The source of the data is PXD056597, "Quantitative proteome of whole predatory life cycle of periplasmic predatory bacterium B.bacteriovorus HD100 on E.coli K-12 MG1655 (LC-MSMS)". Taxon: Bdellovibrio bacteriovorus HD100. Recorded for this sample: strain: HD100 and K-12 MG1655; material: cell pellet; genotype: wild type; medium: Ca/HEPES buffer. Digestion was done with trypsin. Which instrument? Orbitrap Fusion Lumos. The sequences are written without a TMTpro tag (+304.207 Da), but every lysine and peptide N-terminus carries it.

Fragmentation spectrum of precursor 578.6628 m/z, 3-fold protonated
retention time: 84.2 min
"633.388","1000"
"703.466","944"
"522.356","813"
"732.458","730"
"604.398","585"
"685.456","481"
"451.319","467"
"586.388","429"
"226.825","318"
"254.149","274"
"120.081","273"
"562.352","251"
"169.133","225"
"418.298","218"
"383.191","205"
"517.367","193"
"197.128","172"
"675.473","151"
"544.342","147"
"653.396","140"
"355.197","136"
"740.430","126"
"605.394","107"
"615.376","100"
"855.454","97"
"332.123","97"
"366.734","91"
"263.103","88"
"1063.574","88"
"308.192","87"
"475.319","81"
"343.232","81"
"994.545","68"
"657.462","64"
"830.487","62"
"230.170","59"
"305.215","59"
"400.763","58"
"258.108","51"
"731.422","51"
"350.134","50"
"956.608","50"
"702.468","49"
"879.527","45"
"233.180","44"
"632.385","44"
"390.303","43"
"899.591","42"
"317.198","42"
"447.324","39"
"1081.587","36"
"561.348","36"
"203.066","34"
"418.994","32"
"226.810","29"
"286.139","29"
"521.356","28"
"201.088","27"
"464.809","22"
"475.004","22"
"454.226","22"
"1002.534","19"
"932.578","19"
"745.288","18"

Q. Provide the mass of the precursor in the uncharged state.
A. With 1.00728 as the proton mass, (m/z − 1.00728) × 3 = 1732.967 Da.

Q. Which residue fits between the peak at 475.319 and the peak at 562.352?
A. The gap equals 87.033 and corresponds to serine (S), which has a residue mass of 87.032.

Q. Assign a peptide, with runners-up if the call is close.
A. GLSAVFDSMAK
Estimated probability: 98%

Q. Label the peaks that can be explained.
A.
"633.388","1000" b4
"703.466","944" ?
"522.356","813" y2
"732.458","730" b5
"604.398","585" ?
"685.456","481" ?
"451.319","467" y1
"586.388","429" ?
"226.825","318" ?
"254.149","274" ?
"120.081","273" imm. F
"562.352","251" b3
"169.133","225" ?
"418.298","218" ?
"383.191","205" ?
"517.367","193" ?
"197.128","172" ?
"675.473","151" ?
"544.342","147" b3-H2O
"653.396","140" y3
"355.197","136" ?
"740.430","126" y4
"605.394","107" a4
"615.376","100" b4-H2O
"855.454","97" y5
"332.123","97" internal-FDS-H2O
"366.734","91" ?
"263.103","88" internal-FD
"1063.574","88" b8-H2O
"308.192","87" ?
"475.319","81" b2
"343.232","81" ?
"994.545","68" b7
"657.462","64" ?
"830.487","62" ?
"230.170","59" ?
"305.215","59" whole tag
"400.763","58" ?
"258.108","51" ?
"731.422","51" ?
"350.134","50" internal-FDS
"956.608","50" ?
"702.468","49" ?
"879.527","45" b6
"233.180","44" ?
"632.385","44" ?
"390.303","43" ?
"899.591","42" ?
"317.198","42" ?
"447.324","39" a2
"1081.587","36" b8
"561.348","36" ?
"203.066","34" internal-DS
"418.994","32" ?
"226.810","29" ?
"286.139","29" ?
"521.356","28" ?
"201.088","27" ?
"464.809","22" ?
"475.004","22" ?
"454.226","22" ?
"1002.534","19" y6
"932.578","19" ?
"745.288","18" ?

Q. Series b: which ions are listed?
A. b2, b3, b4, b5, b6, b7 and b8.

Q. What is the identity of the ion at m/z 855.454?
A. The identity of the m/z 855.454 peak is y5: the last 5 residues (DSMAK), charge 1+.

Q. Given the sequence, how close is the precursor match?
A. Error -0.8 ppm vs. calculated m/z 578.6632.